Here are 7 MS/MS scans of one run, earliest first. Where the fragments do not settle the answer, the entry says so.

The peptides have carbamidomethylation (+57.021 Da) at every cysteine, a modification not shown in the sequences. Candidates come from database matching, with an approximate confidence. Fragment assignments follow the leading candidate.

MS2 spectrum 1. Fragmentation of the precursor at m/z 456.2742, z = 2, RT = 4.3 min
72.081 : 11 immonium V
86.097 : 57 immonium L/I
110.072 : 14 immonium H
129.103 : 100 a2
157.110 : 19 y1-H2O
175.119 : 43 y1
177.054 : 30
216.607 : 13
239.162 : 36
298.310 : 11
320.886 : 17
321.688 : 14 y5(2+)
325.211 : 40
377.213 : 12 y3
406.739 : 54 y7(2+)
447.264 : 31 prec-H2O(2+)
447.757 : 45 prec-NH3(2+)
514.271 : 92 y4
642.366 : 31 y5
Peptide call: VGIKHTTR [high]
Share of listed intensity explained: 78%
Protein's organism: Frankia alni
Residues the ladder does not order: G2-I3

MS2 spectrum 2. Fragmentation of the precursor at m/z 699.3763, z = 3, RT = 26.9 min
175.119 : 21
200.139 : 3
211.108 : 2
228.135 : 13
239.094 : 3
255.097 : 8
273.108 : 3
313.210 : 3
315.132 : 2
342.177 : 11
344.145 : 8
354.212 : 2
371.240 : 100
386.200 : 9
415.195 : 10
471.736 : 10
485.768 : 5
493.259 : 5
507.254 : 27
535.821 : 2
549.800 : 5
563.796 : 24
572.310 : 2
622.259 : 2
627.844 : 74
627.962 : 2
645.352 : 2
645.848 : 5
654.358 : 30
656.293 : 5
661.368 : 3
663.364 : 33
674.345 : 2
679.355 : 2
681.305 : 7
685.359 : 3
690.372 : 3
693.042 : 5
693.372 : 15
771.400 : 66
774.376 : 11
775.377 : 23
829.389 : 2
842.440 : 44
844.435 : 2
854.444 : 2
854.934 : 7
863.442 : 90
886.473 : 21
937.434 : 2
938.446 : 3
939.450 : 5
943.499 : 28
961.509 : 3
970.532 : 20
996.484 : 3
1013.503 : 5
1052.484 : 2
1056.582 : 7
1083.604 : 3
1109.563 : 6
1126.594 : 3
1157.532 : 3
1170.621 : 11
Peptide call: unknown

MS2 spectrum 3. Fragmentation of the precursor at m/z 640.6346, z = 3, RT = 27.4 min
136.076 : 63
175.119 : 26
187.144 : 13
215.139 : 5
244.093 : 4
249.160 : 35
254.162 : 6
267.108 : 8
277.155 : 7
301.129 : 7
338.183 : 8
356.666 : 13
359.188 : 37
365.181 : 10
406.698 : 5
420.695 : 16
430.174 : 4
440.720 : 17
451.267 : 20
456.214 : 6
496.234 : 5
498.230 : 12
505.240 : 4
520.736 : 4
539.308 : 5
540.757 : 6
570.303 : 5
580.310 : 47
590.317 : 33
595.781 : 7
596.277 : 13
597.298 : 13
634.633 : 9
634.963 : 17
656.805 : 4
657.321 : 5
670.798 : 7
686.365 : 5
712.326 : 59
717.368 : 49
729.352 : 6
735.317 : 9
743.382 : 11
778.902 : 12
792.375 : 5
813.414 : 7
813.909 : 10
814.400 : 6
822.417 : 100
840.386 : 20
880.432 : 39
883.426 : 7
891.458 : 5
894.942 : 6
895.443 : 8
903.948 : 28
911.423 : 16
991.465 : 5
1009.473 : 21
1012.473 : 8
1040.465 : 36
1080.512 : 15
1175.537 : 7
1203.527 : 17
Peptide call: unassigned

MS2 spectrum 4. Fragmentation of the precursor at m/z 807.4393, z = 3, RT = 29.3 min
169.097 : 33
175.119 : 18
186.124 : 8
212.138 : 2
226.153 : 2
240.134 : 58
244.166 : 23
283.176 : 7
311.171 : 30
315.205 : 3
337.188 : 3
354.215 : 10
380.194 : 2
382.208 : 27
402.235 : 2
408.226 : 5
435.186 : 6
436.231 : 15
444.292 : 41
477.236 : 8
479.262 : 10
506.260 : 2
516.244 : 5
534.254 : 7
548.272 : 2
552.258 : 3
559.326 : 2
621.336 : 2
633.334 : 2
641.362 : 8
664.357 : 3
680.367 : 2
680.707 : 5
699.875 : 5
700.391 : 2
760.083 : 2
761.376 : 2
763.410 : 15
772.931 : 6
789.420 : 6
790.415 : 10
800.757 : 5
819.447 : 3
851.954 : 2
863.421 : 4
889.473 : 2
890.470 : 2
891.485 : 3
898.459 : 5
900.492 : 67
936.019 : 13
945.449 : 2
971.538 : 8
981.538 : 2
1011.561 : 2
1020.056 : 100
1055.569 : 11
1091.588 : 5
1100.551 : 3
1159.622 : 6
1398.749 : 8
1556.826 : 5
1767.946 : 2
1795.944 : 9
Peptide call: not identified

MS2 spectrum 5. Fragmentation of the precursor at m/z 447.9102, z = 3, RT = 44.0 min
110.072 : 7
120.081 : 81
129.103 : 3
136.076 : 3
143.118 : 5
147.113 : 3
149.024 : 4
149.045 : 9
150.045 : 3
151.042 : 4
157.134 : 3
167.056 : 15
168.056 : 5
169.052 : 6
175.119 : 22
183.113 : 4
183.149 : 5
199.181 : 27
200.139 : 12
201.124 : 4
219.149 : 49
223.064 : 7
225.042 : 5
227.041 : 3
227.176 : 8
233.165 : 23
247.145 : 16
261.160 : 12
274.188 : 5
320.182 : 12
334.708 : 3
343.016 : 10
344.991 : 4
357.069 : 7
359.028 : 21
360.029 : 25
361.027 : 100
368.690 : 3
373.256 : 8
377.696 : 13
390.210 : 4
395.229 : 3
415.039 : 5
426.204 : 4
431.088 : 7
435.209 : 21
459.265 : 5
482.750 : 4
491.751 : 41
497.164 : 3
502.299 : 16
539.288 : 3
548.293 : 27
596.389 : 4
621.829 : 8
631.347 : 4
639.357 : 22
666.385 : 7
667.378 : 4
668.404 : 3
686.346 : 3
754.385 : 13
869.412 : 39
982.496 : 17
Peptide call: unassigned

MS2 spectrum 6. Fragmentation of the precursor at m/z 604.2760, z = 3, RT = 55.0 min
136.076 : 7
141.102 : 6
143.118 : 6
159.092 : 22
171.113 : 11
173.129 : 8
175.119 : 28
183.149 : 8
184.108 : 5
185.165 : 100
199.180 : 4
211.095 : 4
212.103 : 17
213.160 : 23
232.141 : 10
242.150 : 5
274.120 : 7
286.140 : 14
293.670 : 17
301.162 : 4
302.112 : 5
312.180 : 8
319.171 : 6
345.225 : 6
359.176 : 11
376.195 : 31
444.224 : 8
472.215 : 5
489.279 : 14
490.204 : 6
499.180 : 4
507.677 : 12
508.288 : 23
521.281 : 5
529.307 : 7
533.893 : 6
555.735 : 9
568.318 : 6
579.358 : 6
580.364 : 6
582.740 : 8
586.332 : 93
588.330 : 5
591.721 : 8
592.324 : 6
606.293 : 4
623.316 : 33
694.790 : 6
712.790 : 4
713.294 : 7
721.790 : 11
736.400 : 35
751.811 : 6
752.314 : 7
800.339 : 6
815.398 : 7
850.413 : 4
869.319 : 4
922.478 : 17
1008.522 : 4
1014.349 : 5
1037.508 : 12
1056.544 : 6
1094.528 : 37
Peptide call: no peptide assigned

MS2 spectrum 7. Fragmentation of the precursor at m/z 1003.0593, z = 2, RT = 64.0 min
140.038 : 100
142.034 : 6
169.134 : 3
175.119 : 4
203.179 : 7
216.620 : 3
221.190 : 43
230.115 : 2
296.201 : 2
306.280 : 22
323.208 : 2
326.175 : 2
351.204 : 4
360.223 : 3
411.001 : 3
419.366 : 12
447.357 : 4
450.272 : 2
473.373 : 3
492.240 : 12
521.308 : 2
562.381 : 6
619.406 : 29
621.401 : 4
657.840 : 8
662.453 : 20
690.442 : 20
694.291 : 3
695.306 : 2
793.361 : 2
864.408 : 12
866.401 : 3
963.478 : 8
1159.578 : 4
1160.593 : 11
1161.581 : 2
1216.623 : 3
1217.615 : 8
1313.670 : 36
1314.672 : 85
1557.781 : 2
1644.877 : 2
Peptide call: unidentified

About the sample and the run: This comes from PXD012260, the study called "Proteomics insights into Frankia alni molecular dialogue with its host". The material is from Frankia alni ACN14a. Sample details: strain: ACN14a. The digestion used trypsin. What were the spectra measured on? Q Exactive.